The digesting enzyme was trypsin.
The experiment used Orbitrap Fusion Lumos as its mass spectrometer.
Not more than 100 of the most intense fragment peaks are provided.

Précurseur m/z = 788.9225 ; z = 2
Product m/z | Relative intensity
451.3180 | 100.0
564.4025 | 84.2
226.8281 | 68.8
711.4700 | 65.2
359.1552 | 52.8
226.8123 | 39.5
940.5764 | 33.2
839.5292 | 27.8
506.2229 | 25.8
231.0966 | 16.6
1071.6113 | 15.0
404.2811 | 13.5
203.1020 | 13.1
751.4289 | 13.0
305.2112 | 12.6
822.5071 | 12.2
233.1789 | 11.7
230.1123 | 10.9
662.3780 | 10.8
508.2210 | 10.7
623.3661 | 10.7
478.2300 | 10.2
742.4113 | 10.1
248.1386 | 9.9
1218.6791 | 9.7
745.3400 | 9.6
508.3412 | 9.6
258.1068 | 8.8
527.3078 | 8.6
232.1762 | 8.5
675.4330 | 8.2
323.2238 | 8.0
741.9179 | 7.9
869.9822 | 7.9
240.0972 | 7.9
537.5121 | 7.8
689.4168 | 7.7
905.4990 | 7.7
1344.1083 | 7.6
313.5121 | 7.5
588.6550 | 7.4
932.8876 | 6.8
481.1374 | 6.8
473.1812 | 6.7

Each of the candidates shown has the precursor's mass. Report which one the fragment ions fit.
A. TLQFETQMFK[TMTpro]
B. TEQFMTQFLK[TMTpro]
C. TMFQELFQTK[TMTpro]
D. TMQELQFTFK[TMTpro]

B = TEQFMTQFLK[TMTpro].

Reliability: almost certain
Ions assigned: 203.1020 (a2), 230.1123 (int. TQ), 231.0966 (b2), 240.0972 (int. EQ-H2O), 258.1068 (int. EQ), 305.2112 (cleaved tag), 359.1552 (b3), 451.3180 (y1), 478.2300 (a4), 506.2229 (b4), 508.2210 (int. QFMT), 527.3078 (y6-H2O^2), 564.4025 (y2), 711.4700 (y3), 822.5071 (y4-NH3), 839.5292 (y4), 940.5764 (y5), 1071.6113 (y6), 1218.6791 (y7)